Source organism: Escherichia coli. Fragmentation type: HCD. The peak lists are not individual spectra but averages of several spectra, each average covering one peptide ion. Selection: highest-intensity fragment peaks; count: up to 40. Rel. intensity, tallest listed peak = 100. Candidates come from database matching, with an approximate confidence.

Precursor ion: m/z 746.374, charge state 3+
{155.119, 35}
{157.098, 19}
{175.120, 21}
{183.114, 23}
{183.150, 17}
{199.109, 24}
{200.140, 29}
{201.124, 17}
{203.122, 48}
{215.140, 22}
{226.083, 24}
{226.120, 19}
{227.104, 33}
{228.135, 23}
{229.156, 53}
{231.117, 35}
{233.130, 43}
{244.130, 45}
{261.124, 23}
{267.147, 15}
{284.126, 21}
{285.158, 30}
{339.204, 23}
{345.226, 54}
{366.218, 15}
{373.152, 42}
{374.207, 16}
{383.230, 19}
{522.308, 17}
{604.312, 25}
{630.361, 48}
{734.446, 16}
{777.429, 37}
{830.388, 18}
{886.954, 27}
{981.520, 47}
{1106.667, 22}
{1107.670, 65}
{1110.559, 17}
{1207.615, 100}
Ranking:
  VMFSPPGNVTPEGFFGIDGLR 99%
Modified residues: none
Protein's organism: Escherichia coli
Fragment matches: 175.120 [y_1+]; 203.122 [a_2+]; 231.117 [b_2+]; 284.126 [internal-PEG]; 345.226 [y_3+]; 604.312 [y_11++]; 630.361 [y_6+]; 777.429 [y_7+]; 830.388 [b_8+]; 886.954 [y_17++]; 981.520 [y_9+]; 1110.559 [y_10+]; 1207.615 [y_11+]